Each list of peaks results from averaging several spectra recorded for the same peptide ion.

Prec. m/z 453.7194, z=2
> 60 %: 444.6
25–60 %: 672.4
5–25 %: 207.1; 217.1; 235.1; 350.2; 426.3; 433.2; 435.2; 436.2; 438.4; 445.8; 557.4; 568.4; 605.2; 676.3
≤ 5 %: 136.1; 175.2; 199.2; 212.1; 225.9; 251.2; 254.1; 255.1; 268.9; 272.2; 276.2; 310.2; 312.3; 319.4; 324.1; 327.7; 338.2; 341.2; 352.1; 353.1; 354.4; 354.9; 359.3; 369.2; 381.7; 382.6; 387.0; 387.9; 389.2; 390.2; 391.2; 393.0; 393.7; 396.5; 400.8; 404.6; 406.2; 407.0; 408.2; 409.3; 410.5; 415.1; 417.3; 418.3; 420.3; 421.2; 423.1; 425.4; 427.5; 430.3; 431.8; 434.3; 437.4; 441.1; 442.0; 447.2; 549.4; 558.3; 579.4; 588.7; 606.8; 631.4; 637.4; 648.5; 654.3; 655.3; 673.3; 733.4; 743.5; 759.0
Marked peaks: 175.2 y1, 272.2 y2, 557.4 y5, 672.4 y6, 235.1 b2, 350.2 b3, 438.4 y4-H2O, 654.3 y6-H2O, 217.1 b2-H2O, 433.2 b4-H2O, 207.1 a2, 444.6 p-H2O++, 434.3 b4-H2O isotope, 558.3 y5 isotope, 655.3 y6-H2O isotope, 673.3 y6 isotope
What it could be: {"YADTPSPR": "99%"}
PTMs: none
Theoretical neutral mass: 905.4243 Da
Explained intensity: 57%
Cleavages seen: 4 of 7
From protein: SH3 domain-containing protein PJ696.02 (SPAPJ696.02, Q9URW6)
Order not shown by the fragments: Y1-A2, T4-S6

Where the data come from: The biological source of the sample is Schizosaccharomyces pombe. Fragmentation by CID. MS2 resolution: low (0.5 m/z tolerance).